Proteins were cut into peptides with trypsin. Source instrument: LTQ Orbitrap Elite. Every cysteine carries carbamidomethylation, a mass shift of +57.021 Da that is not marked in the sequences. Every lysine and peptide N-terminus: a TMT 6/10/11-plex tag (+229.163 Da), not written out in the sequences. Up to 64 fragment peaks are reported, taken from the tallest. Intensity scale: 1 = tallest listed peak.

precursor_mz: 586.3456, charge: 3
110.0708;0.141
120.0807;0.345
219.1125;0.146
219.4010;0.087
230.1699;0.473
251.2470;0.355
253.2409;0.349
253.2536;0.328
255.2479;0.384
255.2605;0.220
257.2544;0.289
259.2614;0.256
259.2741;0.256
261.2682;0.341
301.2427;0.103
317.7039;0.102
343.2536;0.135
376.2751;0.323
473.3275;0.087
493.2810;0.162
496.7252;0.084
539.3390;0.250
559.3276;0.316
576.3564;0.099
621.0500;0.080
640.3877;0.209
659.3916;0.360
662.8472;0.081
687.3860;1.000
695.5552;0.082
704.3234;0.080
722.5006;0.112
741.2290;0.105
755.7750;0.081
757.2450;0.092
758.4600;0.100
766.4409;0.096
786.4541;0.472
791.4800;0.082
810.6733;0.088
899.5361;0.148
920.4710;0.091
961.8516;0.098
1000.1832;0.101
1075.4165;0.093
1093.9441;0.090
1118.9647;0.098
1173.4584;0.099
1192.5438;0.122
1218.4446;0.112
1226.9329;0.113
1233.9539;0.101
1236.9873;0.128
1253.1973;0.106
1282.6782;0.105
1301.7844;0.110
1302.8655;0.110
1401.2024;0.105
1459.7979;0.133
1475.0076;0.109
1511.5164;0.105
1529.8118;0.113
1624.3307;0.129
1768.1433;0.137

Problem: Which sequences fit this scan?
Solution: VTEQVLAFTYK - 0.99

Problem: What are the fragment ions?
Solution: 120.0807 = Imm-F | 230.1699 = tag ion | 301.2427 = a1 | 376.2751 = y1 | 539.3390 = y2 | 559.3276 = b3 | 640.3877 = y3 | 659.3916 = a4 | 687.3860 = b4 | 758.4600 = a5 | 786.4541 = b5 | 899.5361 = b6

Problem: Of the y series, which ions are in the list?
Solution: y1, y2 and y3.

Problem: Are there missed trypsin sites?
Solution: Missed cleavages: none.

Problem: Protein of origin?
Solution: Fructose-bisphosphate aldolase (MGAL_10B028849, A0A8B6BVI8), residues 207 to 217; it is shared, with other genes numbering 2.

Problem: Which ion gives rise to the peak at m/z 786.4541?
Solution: The ion observed at m/z 786.4541 is b5. It represents the first 5 residues (VTEQV), charge 1+.